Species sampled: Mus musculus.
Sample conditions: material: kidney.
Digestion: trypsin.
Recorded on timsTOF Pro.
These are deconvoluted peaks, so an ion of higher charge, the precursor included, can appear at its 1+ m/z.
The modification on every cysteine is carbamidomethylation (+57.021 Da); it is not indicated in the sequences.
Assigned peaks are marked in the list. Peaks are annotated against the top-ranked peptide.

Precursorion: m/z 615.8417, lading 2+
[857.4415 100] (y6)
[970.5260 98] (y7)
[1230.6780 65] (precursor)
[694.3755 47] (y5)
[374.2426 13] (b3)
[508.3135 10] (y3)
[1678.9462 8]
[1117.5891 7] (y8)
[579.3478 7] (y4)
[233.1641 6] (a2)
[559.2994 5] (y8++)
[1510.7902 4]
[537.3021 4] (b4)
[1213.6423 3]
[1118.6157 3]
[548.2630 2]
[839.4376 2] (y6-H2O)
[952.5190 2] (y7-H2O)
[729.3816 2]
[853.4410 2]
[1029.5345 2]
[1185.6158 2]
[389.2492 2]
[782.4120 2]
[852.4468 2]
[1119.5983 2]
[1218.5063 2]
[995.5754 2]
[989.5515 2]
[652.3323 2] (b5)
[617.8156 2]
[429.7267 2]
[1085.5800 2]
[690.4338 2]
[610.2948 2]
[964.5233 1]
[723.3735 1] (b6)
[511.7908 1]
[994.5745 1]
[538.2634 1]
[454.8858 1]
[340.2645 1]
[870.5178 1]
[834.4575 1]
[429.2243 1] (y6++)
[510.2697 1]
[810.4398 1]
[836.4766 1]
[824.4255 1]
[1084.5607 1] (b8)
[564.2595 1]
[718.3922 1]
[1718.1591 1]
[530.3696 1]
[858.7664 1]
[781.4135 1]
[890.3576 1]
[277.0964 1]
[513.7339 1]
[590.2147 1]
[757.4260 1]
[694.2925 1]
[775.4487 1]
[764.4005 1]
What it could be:
- IFIYDAFK[hydroxyisobutyryl]K, 0.85
- other, 0.15
Modifications: hydroxyisobutyrylation on K8
Molecular formula: C62H91N11O15
Bonds covered: 7 of 8
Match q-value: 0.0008
Protein: Electrogenic sodium bicarbonate cotransporter 1 (Slc4a4, O88343)
Location: 595-603
Measured neutral mass: 1229.669 Da
Order not shown by the fragments: F7-K8